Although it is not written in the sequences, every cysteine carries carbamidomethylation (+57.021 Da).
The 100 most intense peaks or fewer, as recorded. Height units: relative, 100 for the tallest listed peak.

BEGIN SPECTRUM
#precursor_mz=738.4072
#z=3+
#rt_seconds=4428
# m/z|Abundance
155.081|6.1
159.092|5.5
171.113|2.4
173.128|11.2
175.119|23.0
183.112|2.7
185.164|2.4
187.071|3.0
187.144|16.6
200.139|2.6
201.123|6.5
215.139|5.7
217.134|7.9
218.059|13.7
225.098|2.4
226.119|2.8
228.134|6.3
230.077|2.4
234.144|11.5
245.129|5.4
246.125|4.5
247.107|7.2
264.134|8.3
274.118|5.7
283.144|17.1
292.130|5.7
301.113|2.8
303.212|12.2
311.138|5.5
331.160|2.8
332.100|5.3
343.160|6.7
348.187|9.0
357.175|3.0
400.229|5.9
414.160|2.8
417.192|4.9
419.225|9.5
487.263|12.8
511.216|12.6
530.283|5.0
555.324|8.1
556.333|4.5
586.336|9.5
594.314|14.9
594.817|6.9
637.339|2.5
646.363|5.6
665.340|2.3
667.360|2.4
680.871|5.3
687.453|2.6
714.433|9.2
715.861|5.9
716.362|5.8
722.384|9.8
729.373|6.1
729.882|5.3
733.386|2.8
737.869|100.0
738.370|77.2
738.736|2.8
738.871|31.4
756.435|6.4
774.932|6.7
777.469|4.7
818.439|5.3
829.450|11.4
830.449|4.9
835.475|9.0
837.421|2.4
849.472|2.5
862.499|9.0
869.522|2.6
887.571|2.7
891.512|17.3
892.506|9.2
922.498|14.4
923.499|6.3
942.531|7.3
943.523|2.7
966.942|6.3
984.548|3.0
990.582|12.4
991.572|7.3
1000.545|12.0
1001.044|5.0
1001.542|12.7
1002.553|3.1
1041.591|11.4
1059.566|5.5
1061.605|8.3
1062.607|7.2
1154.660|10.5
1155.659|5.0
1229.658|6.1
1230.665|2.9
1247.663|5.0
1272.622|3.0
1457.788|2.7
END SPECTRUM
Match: KGPFLNVLN[+0.9840]GIHSLGFVANSK (prob. 0.99)
Mods: deamidation on N9; Monoisotopic mass: 2212.2004 Da; Error: -0.3 ppm; Cleavages seen: 11 of 20; From protein: Calponin-homology (CH) domain-containing protein (DPMN_010357, A0A9D4S1G5); Residues: 129-149; Precursor neutral mass: 2212.200 Da; Order taken from the database: K1-V7, G10-I11, F16-V17, S20-K21
Peak identities: 234.144 (y2); 331.160 (y3-NH3); 348.187 (y3); 419.225 (y4); 530.283 (y10++); 646.363 (b12++); 680.871 (b13-H2O++); 722.384 (y7); 756.435 (b7); 774.932 (b15++); 818.439 (y8-NH3); 835.475 (y8); 869.522 (b8); 922.498 (y9); 923.499 (y9 iso1); 984.548 (b9); 1059.566 (y10); 1154.660 (b11); 1155.659 (b11 iso1); 1229.658 (y12); 1230.665 (y12 iso1); 1457.788 (y14)

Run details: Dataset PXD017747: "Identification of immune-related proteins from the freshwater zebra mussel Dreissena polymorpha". The material is from Dreissena polymorpha. enzyme=trypsin. MS used: Q Exactive HF.